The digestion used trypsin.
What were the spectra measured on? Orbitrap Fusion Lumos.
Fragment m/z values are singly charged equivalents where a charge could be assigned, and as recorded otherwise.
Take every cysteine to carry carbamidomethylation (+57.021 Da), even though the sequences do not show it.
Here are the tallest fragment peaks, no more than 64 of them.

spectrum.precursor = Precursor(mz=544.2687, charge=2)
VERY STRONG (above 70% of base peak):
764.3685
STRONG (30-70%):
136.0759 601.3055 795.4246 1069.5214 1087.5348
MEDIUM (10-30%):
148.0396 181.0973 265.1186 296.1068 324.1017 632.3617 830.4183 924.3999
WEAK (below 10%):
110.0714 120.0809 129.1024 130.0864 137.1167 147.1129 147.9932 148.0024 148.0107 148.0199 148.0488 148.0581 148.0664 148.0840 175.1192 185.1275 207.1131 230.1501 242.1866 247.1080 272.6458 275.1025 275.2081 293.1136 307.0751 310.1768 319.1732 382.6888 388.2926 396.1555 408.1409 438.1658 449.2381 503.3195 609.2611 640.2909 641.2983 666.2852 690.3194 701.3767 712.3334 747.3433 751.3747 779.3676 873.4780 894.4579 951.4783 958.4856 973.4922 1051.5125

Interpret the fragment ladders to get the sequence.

At charge 2+, a precursor m/z of 544.2687 gives a neutral mass of 1086.523 Da.

Reading the y ions from the C-terminus, with water plus a proton (19.018) as the start:
y1 147.1129: +128.0951 = K
y2 275.2081: +128.0952 = K
y3 388.2926: +113.0845 = L/I
y4 503.3195: +115.0269 = D
y5 632.3617: +129.0422 = E
y6 795.4246: +163.0629 = Y
y7 958.4856: +163.0610 = Y
Remainder from the last y ion to MH+: 129.04 = E

Matched peptide: EYYEDIKK. Calculated mass: 1086.523 Da. The ladders do not distinguish L from I.

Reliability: high, 99%
Peaks accounted for:
y1: 147.1129
y2: 275.2081
y3: 388.2926
y4: 503.3195
y5: 632.3617
y6: 795.4246
y7: 958.4856
b2: 293.1136
y1-H2O: 129.1024
y1-NH3: 130.0864
b2-H2O: 275.1025
b3-H2O: 438.1658
b7-NH3: 924.3999
a2: 265.1186
parent: 1087.5348
internal YED: 408.1409
Imm-Y: 136.0759